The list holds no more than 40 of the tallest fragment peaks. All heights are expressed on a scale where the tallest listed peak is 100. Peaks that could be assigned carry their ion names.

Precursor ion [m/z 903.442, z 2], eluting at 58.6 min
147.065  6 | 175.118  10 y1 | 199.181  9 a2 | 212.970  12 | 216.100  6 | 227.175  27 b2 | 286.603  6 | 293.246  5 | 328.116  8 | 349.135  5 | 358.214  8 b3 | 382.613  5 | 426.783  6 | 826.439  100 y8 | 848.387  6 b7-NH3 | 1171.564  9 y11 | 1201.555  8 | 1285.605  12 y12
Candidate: LLMYNTEDPPGSEALR, 0.90
Modifications: none
Formula: C78H124N20O27S
Bond coverage: 6 of 15
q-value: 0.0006
Protein match: Paraoxonase (PON3, Q1JQD3)
Location: 290-305
Species: Bos taurus
Observed mass: 1804.869 Da
Residues the ladder does not order: T6-D8, P9-L15

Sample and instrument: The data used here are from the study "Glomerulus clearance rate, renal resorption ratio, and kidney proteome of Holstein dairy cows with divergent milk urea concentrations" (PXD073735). The specimen is from Bos taurus. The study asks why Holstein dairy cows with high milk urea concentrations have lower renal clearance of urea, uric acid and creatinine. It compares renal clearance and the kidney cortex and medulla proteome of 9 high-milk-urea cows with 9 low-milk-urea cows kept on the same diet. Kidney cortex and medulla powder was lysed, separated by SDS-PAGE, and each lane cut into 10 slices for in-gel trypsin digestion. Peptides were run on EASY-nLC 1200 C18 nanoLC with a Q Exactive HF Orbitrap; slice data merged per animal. Conditions of this sample: strain: German Holstein; material: kidney cortex and medulla; medium: total mixed ration, 15% crude protein. Cleavage enzyme: trypsin. Measurements were performed with Q Exactive HF as the instrument.